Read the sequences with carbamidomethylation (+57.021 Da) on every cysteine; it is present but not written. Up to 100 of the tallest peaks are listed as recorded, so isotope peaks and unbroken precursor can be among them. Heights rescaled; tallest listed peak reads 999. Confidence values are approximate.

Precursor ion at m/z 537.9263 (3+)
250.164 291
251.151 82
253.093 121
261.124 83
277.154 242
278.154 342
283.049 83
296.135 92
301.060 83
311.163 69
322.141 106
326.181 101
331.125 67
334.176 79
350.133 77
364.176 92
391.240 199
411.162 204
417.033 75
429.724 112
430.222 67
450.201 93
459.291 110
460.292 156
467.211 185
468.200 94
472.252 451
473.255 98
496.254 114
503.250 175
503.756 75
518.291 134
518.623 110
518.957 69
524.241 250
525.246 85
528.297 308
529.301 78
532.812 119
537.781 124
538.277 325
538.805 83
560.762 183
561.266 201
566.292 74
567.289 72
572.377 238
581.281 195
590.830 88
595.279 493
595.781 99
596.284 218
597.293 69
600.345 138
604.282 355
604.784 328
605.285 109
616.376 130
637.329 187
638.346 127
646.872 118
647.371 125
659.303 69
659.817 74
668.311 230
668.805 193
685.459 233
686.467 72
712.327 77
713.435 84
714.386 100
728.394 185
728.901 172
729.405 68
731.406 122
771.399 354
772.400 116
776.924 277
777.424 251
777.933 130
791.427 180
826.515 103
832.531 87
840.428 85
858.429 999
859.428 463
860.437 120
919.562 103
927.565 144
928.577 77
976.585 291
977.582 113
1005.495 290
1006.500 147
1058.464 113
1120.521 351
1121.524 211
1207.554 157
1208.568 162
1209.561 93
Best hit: YIGASN[Deamidated]FSGWHLMK - 0.99
Calculated monoisotopic mass: 1610.7551 Da
Intensity explained: 45%
Bonds covered: 11 of 13
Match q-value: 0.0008
Order not fixed by the main ion series: Y1-I2, M13-K14
Assignments: 858.43 = y7; 595.28 = y10-H2O++; 859.43 = y7 M+1; 604.28 = y10++; 771.40 = y6; 1120.52 = y9; 278.15 = y2; 604.78 = y10++ M+1; 528.30 = y4; 1005.50 = y8; 277.15 = b2; 668.31 = y12++; 1121.52 = y9 M+1; 561.27 = y9++ M+1; 391.24 = y3; 560.76 = y9++; 503.25 = y8++; 1207.55 = y10; 1006.50 = y8 M+1; 860.44 = y7 M+2; 772.40 = y6 M+1; 429.72 = y7++; 605.29 = y10++ M+2; 714.39 = y5; 595.78 = y10-H2O++ M+1; 468.20 = internal SGWH; 840.43 = y7-H2O; 261.12 = y2-NH3; 334.18 = b3; 529.30 = y4 M+1; 350.13 = internal SN[Deamidated]F; 503.76 = y8++ M+1; 659.30 = b12-NH3++; 430.22 = y7++ M+1; 331.13 = internal GASN[Deamidated]

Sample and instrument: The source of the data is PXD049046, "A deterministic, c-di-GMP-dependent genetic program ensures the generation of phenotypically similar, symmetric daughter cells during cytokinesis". The origin of the sample is Myxococcus xanthus. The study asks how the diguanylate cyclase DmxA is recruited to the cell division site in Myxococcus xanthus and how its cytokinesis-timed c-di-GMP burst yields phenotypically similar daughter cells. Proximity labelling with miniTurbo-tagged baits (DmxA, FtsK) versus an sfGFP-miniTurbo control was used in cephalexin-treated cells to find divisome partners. Cells with biotin 100 µM and cephalexin 35 µg/ml for 4 h; RIPA lysis, streptavidin bead enrichment, on-bead trypsin digest, C18 desalting; nanoLC C18 40 min gradient, Orbitrap Exploris 480, data-dependent acquisition. The sample: material: cells; treatment: biotin 100 µM and cephalexin 35 µg/ml; time: 4 h; medium: 1% CTT liquid medium; extract: streptavidin enrichment of biotinylated proteins, on-bead tryptic digest. The proteins had been digested by trypsin. Fragmentation: HCD; instrument: Orbitrap Exploris 480.